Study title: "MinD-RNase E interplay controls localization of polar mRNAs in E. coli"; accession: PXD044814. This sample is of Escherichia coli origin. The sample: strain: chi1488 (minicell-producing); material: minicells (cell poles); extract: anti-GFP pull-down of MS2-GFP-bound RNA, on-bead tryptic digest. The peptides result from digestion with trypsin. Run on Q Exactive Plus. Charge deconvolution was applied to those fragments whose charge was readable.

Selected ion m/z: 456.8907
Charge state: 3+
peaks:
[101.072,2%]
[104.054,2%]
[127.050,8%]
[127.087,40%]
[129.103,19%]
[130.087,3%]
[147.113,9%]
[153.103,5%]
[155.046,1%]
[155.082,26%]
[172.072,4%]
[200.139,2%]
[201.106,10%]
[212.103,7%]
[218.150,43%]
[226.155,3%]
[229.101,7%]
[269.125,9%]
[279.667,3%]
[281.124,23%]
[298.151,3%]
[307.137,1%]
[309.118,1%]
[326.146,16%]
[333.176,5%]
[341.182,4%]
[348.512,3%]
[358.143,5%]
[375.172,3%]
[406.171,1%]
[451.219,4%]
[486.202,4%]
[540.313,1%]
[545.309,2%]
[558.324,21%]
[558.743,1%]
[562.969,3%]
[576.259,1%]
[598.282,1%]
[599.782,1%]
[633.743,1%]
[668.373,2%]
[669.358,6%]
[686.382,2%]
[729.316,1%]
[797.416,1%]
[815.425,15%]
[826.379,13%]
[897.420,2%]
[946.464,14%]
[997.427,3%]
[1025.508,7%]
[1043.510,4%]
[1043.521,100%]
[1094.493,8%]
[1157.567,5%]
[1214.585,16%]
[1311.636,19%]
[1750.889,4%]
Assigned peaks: 147.113 [y1 +K], 218.150 [y2 +A], 333.176 [y3 +D], 558.324 [y5 +PK], 279.667 [y5++], 686.382 [y6 +Q], 815.425 [y7 +E], 946.464 [y8 +M], 1043.521 [y9 +P], 1157.567 [y10 +N], 1214.585 [y11 +G], 1311.636 [y12 +P], 155.082 [b2 +GP], 212.103 [b3 +G], 326.146 [b4 +N], 576.259 [b11++], 129.103 [y1-H2O], 130.087 [y1-NH3], 200.139 [y2-H2O], 540.313 [y5-H2O], 668.373 [y6-H2O], 669.358 [y6-NH3], 797.416 [y7-H2O], 1025.508 [y9-H2O], 309.118 [b4-NH3], 406.171 [b5-NH3], 127.087 [a2], 298.151 [a4], 451.219 [p-NH3+++], 172.072 [int(GN)], 201.106 [int(PM-CO)], 226.155 [int(PK)], 229.101 [int(PM)], 269.125 [int(PGN)], 341.182 [int(PKD)], 358.143 [int(PME)], 486.202 [int(PMEQ)], 101.072 [immonium Q], 104.054 [immonium M]
Putative IDs: {"GPGNPMEQPKDAK": "confident"}
PTMs: none | Calculated mass: 1367.6503 Da | Mass error: -0.1 ppm | Share of listed intensity explained: 83% | Protein match: Quinoprotein glucose dehydrogenase (gcd, P15877) | Position in protein: 621-633 | Taxon: Escherichia coli | Precursor neutral mass: 1367.650 Da | Order not fixed by the main ion series: P9-K10